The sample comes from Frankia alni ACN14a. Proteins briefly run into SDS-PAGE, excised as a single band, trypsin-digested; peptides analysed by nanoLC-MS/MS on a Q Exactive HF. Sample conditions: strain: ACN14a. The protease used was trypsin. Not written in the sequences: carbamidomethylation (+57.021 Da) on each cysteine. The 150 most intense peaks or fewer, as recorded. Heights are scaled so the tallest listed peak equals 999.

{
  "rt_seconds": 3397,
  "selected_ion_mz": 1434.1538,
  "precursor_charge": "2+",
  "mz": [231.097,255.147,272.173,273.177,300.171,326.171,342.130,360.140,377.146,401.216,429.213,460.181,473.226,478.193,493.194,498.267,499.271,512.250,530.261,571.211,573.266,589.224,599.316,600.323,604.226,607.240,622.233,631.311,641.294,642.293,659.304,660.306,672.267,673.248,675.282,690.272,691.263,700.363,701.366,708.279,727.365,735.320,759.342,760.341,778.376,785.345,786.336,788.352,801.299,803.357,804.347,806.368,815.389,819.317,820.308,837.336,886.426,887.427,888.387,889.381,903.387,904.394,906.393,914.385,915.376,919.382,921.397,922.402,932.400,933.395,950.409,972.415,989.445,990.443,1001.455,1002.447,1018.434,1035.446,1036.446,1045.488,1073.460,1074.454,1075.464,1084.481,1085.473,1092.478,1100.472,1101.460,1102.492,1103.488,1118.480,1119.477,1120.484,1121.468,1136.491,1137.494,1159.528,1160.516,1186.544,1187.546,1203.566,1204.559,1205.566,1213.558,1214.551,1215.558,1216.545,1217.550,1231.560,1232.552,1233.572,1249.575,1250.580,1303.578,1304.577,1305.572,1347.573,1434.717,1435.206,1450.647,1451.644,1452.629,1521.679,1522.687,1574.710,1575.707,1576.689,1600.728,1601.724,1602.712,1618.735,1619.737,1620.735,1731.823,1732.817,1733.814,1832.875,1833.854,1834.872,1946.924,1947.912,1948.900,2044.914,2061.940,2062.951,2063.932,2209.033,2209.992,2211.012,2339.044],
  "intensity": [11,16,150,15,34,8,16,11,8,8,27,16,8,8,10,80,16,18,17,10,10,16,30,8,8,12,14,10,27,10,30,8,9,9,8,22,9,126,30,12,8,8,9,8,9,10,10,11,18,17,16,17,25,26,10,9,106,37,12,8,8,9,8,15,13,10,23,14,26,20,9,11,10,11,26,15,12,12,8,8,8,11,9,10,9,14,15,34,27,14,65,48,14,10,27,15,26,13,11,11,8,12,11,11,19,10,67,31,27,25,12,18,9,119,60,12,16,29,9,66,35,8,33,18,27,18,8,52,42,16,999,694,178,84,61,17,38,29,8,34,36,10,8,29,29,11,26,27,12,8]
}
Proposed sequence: WIETEFDNTIPAFSGGTDADTTPEPR (near certain, 99%)
Elemental formula: C126H183N31O46 | Calculated mass: 2866.2933 Da | Matched intensity: 80% | Source protein: biotin carboxylase (accC, Q0RRE8) | Position in protein: 443-468 | Protein's organism: Frankia alni | Precursor neutral mass: 2866.293 Da
Annotated peaks: y16 at 1618.735; y16 isotope at 1619.737; y16 2nd isotope at 1620.735; y2 at 272.173; y6 at 700.363; y13 at 1303.578; y8 at 886.426; y17 at 1731.823; y4 at 498.267; y12 at 1216.545; y14 at 1450.647; b9-H2O at 1118.480; y17 isotope at 1732.817; y13 isotope at 1304.577; y16-H2O at 1600.728; b9-H2O isotope at 1119.477; y16-H2O isotope at 1601.724; y18 at 1832.875; y8 isotope at 887.427; y19 isotope at 1947.912; y14 isotope at 1451.644; y19 at 1946.924; b2 at 300.171; y15 at 1521.679; y12 isotope at 1217.550; y6 isotope at 701.366; y5 at 599.316; b5 at 659.304; y20 at 2061.940; y20 isotope at 2062.951; b5-H2O at 641.294; b9 at 1136.491; b3 at 429.213; b10-H2O at 1231.560; y11 at 1159.528; y9 at 1001.455; y7 at 815.389; b7 at 921.397; y15 isotope at 1522.687; b4-H2O at 512.250; b10 at 1249.575; b6 at 806.368; b4 at 530.261; y17 2nd isotope at 1733.814; y2-NH3 at 255.147; internal-ETE-H2O at 342.130; y4 isotope at 499.271; b9 isotope at 1137.494; y2 isotope at 273.177; b9-H2O 2nd isotope at 1120.484; b7 isotope at 922.402; y22-H2O^2 at 1160.516; b8 at 1035.446; y13 2nd isotope at 1305.572; internal-ET at 231.097; internal-ETE at 360.140; y19 2nd isotope at 1948.900; a5 at 631.311; b5-H2O isotope at 642.293; internal-TEFD at 493.194; y10-H2O at 1084.481; b7-H2O isotope at 904.394; b10 isotope at 1250.580; a6 at 778.376; y5 isotope at 600.323; y20-NH3 at 2044.914; b7-H2O at 903.387; internal-FDN at 377.146; b8 isotope at 1036.446; b5 isotope at 660.306; internal-IETE at 473.226; internal-FDNT at 478.193; y3 at 401.216